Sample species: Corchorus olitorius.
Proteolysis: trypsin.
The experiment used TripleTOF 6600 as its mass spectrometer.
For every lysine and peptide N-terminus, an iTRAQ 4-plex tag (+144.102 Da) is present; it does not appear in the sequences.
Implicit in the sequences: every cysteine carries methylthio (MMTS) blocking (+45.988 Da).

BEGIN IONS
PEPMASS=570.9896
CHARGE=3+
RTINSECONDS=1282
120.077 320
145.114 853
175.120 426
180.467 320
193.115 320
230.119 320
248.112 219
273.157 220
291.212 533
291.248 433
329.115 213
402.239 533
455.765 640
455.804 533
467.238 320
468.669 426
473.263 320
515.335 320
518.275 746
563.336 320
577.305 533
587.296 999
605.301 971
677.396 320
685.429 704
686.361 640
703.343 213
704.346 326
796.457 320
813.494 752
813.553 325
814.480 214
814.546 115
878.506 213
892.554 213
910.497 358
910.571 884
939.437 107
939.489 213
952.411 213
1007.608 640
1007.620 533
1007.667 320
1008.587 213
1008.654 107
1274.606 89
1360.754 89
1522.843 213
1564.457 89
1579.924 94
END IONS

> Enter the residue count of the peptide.
16 residues.

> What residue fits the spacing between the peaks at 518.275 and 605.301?
The residue mass of serine (S) is 87.032, which matches the gap of 87.026.

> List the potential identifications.
1. TTGNSVPPQGLLGLGR | secure, 99%

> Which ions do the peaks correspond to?
175.120 = y1, 193.115 = y4-NH3++, 402.239 = y4, 455.765 = y9++, 515.335 = y5, 518.275 = b4, 577.305 = a5, 587.296 = b5-H2O, 605.301 = b5, 685.429 = y7, 686.361 = b6-H2O, 704.346 = b6, 796.457 = y8-NH3, 813.494 = y8, 910.571 = y9, 1007.608 = y10

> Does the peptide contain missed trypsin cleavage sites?
Missed sites: 0.

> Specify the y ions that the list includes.
y1, y4, y5, y7, y8, y9 and y10.